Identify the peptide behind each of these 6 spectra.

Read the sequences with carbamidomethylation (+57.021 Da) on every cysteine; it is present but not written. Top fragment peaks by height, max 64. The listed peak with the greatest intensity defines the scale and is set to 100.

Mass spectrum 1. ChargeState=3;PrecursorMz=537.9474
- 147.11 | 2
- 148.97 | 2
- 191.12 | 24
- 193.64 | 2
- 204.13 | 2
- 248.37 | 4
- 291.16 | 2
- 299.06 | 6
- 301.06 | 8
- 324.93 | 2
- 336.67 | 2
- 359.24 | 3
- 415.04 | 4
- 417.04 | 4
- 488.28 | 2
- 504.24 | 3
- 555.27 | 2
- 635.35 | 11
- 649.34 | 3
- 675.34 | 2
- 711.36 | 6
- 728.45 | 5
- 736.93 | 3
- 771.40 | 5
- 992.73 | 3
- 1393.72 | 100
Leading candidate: AFPYRDQVFEIAR, fairly high, 90%
Modified residues: none
Precursor mass error: -0.1 ppm
Intensity explained: 68%
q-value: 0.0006
Source protein: DNA replication licensing factor MCM7 (mcm-7, O16297)
Measured neutral mass: 1610.820 Da
Assigned peaks:
191.12 → a2+
359.24 → y3+
488.28 → y4+
504.24 → internal QVFE
635.35 → y5+
675.34 → b11-NH3++
1393.72 → y11+

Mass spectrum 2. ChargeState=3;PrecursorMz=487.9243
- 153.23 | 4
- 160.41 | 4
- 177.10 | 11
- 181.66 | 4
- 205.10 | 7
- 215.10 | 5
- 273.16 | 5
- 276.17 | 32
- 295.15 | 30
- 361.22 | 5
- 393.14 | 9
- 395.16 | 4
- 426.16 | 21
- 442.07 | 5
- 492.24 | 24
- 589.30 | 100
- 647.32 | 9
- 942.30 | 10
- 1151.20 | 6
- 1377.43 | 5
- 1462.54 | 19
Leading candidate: GFVDDIIIPSETR, fairly high, 90%
Modified residues: none
Precursor mass error: -0.0 ppm
Intensity explained: 66%
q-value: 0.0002
Source protein: Propionyl-CoA carboxylase beta chain, mitochondrial (pccb-1, Q20676)
Measured neutral mass: 1460.751 Da
Assigned peaks:
177.10 → a2+
205.10 → b2+
215.10 → internal VD
276.17 → y2+
295.15 → y5++
492.24 → y4+
589.30 → y5+

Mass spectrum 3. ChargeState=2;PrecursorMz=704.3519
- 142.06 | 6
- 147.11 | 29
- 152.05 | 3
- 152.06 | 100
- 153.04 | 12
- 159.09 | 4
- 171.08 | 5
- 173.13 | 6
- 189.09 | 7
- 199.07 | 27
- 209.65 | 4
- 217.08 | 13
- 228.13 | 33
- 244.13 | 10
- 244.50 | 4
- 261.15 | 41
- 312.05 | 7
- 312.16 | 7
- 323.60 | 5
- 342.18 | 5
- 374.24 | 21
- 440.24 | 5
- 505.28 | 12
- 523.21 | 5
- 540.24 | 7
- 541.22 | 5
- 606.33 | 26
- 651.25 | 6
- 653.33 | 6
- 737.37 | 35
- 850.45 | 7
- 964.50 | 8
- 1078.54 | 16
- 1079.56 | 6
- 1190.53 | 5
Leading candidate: ESLNNLMTMLNK, high, 99%
Modified residues: none
Precursor mass error: -0.4 ppm
Intensity explained: 63%
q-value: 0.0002
Source protein: Myosin-4 (unc-54, P02566)
Measured neutral mass: 1406.689 Da
Assigned peaks:
147.11 → y1+
189.09 → a2+
199.07 → b2-H2O+
217.08 → b2+
228.13 → internal LN
244.13 → y2-NH3+
261.15 → y2+
312.16 → b3-H2O+
342.18 → internal LNN
374.24 → y3+
505.28 → y4+
540.24 → b5-H2O+
541.22 → b5-NH3+
606.33 → y5+
653.33 → b6-H2O+
737.37 → y6+
850.45 → y7+
964.50 → y8+
1078.54 → y9+

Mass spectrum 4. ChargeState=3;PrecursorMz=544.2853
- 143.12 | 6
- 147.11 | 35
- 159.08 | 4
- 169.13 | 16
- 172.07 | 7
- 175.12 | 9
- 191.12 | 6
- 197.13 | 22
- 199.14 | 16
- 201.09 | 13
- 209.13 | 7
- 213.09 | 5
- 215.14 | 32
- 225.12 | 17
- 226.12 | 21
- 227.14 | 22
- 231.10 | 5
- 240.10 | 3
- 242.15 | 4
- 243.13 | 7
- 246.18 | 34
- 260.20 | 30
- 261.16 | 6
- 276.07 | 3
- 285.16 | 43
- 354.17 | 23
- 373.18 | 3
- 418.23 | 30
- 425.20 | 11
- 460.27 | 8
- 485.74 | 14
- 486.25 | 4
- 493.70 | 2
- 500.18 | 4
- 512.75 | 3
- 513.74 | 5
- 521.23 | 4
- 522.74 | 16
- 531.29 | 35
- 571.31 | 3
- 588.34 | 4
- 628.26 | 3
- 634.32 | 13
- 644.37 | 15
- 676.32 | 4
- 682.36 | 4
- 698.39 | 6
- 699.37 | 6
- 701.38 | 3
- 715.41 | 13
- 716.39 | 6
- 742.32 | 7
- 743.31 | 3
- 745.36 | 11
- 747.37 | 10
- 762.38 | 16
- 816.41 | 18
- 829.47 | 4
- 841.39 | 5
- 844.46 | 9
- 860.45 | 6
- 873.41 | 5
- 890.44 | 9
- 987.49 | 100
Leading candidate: [+42.0106]-SISESDRVAINELR, fairly high, 90%
Modified residues: acetylation on the N-terminus
Precursor mass error: +1.1 ppm
Intensity explained: 17%
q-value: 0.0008
Source protein: CRAL-TRIO domain-containing protein (CELE_F20G2.3, Q93546)
Measured neutral mass: 1629.834 Da
Assigned peaks:
175.12 → y1+
209.13 → y3++
215.14 → a2+
225.12 → b2-H2O+
243.13 → b2+
531.29 → y4+
644.37 → y5+
698.39 → y6-NH3+
715.41 → y6+

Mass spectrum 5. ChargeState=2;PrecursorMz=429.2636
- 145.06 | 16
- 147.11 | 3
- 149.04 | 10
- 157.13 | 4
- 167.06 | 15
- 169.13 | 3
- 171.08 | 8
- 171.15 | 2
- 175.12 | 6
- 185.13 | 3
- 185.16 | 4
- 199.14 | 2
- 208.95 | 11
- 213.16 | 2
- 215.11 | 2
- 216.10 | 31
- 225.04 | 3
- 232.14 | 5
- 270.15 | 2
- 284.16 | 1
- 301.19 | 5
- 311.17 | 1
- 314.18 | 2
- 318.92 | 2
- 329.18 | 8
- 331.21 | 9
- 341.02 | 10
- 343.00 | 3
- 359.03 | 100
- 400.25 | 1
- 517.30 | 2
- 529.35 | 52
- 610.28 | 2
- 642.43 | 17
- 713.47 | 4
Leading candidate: SGALVVVGR, high, 99%
Modified residues: none
Precursor mass error: -0.5 ppm
Intensity explained: 50%
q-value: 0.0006
Source protein: TruB_N domain-containing protein (CELE_Y43B11AR.3, Q9N3X3)
Measured neutral mass: 856.513 Da
Assigned peaks:
145.06 → b2+
157.13 → internal AL-CO
171.15 → internal VV-CO
175.12 → y1+
185.13 → internal AL
185.16 → internal LV-CO
199.14 → internal VV
213.16 → internal LV
215.11 → y2-NH3+
216.10 → b3+
232.14 → y2+
301.19 → a4+
311.17 → b4-H2O+
314.18 → y3-NH3+
329.18 → b4+
331.21 → y3+
529.35 → y5+
642.43 → y6+
713.47 → y7+

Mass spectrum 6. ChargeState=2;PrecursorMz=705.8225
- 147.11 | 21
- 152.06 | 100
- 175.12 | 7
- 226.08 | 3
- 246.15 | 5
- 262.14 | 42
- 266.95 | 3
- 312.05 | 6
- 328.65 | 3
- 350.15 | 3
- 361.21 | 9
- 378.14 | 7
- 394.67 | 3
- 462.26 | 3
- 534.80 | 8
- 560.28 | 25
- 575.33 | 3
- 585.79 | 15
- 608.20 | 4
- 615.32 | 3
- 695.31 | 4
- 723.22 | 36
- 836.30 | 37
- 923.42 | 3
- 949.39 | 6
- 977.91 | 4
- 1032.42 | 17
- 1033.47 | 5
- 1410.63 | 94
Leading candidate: [-17.0265]-QEHDDDLLTVDK, high, 99%
Modified residues: cyclisation to pyroglutamate on the N-terminus
Precursor mass error: -0.4 ppm
Intensity explained: 61%
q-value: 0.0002
Source protein: Tripeptidyl-peptidase 2 (tpp-2, Q09541)
Measured neutral mass: 1409.630 Da
Assigned peaks:
147.11 → y1+
262.14 → y2+
350.15 → a3+
361.21 → y3+
378.14 → b3+
462.26 → y4+
585.79 → y10++
608.20 → b5+
723.22 → b6+
836.30 → b7+
949.39 → b8+
1032.42 → b9-H2O+
1410.63 → precursor+

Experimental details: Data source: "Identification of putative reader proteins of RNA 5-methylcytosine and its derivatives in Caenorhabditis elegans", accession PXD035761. The sample originates from Caenorhabditis elegans. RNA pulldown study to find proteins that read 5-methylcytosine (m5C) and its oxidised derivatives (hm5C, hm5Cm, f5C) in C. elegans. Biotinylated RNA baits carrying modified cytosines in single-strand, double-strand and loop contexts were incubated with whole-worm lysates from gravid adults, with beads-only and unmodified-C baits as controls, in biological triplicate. The sample was digested using trypsin. Instrument used: Q Exactive. Fragment m/z values are singly charged equivalents where a charge could be assigned, and as recorded otherwise.